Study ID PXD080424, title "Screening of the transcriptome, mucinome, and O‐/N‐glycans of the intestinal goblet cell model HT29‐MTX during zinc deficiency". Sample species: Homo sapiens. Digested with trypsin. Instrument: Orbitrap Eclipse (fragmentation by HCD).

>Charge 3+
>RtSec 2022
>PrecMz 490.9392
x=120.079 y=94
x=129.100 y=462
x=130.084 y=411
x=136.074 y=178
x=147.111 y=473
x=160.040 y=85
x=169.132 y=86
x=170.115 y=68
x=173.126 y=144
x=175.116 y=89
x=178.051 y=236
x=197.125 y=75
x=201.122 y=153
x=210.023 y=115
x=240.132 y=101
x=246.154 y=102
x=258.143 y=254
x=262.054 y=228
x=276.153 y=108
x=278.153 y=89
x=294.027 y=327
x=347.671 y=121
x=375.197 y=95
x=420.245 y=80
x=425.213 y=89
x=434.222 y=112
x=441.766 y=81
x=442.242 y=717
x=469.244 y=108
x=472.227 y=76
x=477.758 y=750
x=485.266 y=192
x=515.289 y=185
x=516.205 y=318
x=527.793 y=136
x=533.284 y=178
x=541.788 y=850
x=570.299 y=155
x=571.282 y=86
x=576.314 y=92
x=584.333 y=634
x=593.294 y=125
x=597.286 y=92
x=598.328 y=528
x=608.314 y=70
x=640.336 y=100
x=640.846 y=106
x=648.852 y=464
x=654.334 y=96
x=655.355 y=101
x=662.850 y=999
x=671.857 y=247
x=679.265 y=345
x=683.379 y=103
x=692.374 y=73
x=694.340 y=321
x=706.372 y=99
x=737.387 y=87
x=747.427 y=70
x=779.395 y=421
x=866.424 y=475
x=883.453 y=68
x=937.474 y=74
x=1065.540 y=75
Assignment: RVADQLRDQLEK
Probability correct: 99%
Mods: none
Theoretical neutral mass: 1469.7950 Da
Intensity explained: 53%
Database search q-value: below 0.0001
Protein's organism: Homo sapiens
Precursor neutral mass: 1469.796 Da
Peak annotations: 120.079 b2-NH3++ | 129.100 y1-H2O | 130.084 y1-NH3 | 147.111 y1 | 258.143 y2-H2O | 276.153 y2 | 420.245 b7++ | 425.213 b4-NH3 | 442.242 b4 | 469.244 b8-NH3++ | 477.758 b8++ | 485.266 p-NH3+++ | 515.289 y8++ | 533.284 b9-NH3++ | 541.788 b9++ | 570.299 b5 | 598.328 b10++ | 608.314 y10++ | 648.852 y11-H2O++ | 654.334 b11-NH3++ | 662.850 b11++ | 683.379 b6 | 937.474 b8-NH3 | 1065.540 b9-NH3